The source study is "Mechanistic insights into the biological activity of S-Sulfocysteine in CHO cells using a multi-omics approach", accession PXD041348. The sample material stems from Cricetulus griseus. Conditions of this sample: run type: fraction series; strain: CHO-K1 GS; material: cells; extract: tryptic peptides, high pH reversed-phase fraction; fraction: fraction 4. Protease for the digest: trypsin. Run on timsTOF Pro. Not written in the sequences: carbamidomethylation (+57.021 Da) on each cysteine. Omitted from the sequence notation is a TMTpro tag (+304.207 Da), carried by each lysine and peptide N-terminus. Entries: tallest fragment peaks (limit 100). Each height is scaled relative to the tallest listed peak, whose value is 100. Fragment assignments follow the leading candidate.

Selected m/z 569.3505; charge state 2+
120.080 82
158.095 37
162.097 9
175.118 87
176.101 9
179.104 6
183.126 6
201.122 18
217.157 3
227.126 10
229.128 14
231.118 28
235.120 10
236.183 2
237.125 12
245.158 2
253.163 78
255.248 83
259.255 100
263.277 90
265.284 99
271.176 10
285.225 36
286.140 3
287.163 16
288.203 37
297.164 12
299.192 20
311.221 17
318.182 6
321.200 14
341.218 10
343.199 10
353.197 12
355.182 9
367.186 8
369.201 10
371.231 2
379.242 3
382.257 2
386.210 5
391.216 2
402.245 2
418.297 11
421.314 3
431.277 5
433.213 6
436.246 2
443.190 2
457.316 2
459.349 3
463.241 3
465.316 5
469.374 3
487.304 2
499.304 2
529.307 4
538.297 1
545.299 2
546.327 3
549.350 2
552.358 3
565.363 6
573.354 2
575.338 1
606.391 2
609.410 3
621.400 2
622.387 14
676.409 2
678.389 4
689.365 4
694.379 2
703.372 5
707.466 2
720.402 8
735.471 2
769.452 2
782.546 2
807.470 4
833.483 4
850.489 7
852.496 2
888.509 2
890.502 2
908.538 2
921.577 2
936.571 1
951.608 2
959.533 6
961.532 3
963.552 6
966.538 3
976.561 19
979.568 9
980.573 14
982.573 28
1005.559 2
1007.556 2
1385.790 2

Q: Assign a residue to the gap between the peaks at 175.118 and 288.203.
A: The residue mass of leucine or isoleucine (L/I) is 113.084, which matches the gap of 113.085.

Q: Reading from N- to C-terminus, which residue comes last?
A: It is arginine (R).

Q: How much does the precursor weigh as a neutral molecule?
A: A neutral mass of 1136.686 Da follows from (m/z − 1.00728) × 2.

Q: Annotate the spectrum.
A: {"120.08": "imm F", "158.10": "y(1)-NH3", "175.12": "y(1)", "271.18": "y(2)-NH3", "286.14": "GLD internal", "288.20": "y(2)", "318.18": "FGL internal", "418.30": "b(1)", "565.36": "b(2)", "622.39": "b(3)", "703.37": "y(6)-NH3", "720.40": "y(6)", "735.47": "b(4)", "850.49": "b(5)"}

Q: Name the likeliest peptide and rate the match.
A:
#1 LFGLDIR - 95%

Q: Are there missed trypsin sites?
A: None were missed.

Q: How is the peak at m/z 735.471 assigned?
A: The ion observed at m/z 735.471 is b(4). It represents the first 4 residues (LFGL), charge 1+.

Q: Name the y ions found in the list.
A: y1, y2 and y6.

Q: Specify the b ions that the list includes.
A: b1, b2, b3, b4 and b5.